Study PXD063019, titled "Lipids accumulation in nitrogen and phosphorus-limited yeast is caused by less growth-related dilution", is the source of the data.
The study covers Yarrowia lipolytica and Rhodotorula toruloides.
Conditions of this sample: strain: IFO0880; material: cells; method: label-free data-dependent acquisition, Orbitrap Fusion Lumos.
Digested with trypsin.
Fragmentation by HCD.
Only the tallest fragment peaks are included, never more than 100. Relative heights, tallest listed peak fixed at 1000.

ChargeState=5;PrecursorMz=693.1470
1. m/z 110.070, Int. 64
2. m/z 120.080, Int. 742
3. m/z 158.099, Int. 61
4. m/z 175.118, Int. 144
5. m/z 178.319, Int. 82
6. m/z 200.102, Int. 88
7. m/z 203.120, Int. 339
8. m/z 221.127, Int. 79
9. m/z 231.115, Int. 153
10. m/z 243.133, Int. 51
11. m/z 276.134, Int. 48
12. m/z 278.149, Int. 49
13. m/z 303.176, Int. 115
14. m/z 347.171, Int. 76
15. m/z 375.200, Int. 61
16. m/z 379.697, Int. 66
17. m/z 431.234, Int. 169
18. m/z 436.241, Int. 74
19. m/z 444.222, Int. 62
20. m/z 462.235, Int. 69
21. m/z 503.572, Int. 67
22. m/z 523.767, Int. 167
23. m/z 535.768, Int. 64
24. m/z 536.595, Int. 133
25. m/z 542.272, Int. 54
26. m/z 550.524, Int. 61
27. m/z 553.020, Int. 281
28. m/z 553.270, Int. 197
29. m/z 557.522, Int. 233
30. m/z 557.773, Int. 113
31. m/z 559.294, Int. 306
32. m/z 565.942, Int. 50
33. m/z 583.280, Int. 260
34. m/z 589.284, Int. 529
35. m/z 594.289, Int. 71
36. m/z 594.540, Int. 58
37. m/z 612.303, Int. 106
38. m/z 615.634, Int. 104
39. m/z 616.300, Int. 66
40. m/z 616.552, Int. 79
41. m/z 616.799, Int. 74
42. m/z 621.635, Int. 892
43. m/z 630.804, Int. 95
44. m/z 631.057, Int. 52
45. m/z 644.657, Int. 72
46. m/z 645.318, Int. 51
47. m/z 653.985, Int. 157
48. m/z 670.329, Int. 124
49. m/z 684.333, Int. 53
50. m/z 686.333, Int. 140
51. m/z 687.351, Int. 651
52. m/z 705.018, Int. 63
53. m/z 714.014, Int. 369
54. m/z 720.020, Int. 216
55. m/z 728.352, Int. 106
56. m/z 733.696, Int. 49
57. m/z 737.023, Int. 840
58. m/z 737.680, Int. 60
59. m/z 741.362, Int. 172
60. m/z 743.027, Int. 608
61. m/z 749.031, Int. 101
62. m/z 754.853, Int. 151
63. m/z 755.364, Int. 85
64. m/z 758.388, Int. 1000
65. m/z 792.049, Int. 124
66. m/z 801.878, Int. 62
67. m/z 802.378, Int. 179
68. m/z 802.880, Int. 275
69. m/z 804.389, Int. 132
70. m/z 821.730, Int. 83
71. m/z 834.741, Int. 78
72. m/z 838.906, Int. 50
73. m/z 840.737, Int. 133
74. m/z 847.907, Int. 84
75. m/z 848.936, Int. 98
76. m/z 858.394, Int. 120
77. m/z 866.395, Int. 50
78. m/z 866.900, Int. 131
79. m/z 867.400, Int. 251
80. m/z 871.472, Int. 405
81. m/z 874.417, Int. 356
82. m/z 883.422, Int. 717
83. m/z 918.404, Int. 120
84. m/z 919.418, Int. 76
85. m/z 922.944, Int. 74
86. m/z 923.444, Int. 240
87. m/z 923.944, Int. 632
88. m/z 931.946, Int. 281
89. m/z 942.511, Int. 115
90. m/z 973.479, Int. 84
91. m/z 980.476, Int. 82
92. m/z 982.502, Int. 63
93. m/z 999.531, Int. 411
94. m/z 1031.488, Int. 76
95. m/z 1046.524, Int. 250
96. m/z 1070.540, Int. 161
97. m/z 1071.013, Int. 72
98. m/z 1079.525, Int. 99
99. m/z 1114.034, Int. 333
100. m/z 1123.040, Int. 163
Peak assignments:
mz,ion
110.070,imm. H
120.080,imm. F
175.118,y1
200.102,int AQ
221.127,a2
231.115,b2-H2O
276.134,int FAG
303.176,y2
347.171,int FAGA
379.697,y6++
431.234,y3
436.241,y7++
503.572,b13+++
536.595,b14+++
542.272,y4-NH3
559.294,y4
589.284,b16+++
621.635,b17+++
653.985,b18+++
670.329,y5-NH3
687.351,y5
720.020,b20+++
741.362,y6-NH3
749.031,b21+++
754.853,b13++
758.388,y6
821.730,b23+++
838.906,b15-H2O++
840.737,b24+++
847.907,b15++
848.936,y16++
871.472,y7
874.417,b16-H2O++
883.422,b16++
922.944,b17-H2O++
923.444,b17-NH3++
931.946,b17++
942.511,y8
980.476,b18++
982.502,y9-NH3
999.531,y9
1071.013,b20-NH3++
1079.525,b20++
1114.034,b21-H2O++
1123.040,b21++
Proposed peptide: TFDFHREPAAAQHVSAPPPTSFAGALAQQQQR
Reliability: confident, 98%
Modifications: none
Elemental formula: C153H229N47O46
Precursor mass error: -1.1 ppm
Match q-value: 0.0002
Neutral mass: 3460.699 Da
Order taken from the database: T1-H13, P19-T20, F22-A23